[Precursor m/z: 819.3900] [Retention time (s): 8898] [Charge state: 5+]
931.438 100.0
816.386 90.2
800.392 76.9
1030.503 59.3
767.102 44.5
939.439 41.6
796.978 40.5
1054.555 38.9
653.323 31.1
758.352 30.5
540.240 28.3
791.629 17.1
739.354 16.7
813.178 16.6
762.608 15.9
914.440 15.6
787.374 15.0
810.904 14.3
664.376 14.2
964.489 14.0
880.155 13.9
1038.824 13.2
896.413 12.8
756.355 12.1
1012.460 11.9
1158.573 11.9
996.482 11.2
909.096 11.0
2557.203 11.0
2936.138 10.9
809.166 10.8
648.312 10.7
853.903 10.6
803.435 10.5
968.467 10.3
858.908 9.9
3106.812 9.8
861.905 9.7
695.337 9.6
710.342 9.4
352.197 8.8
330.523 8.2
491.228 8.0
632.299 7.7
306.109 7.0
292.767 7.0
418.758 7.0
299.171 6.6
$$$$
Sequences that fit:
1. NPQTHMRDPNALFDFWMNRPESIHQVMFLYSDR: very likely, 90%
PTMs: none
Explained intensity: 35%
Bonds covered: 8 of 32
Observed mass: 4091.914 Da
Order not shown by the fragments: N1-M17, N18-I23, Y30-R33
Matched peaks: 299.171 is int(NAL); 540.240 is y4; 648.312 is y10²⁺; 653.323 is y5; 739.354 is y12-H2O²⁺; 800.392 is y6; 931.438 is y7; 996.482 is y16²⁺; 1030.503 is y8; 1158.573 is y9

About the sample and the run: organism=Caenorhabditis elegans. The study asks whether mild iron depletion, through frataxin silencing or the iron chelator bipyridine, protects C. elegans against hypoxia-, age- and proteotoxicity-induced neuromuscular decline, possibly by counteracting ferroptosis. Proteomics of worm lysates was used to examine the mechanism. Sample conditions: material: whole worms; extract: tryptic digest of worm lysate. Digestion protease: trypsin. The mass spectrometer was Q Exactive.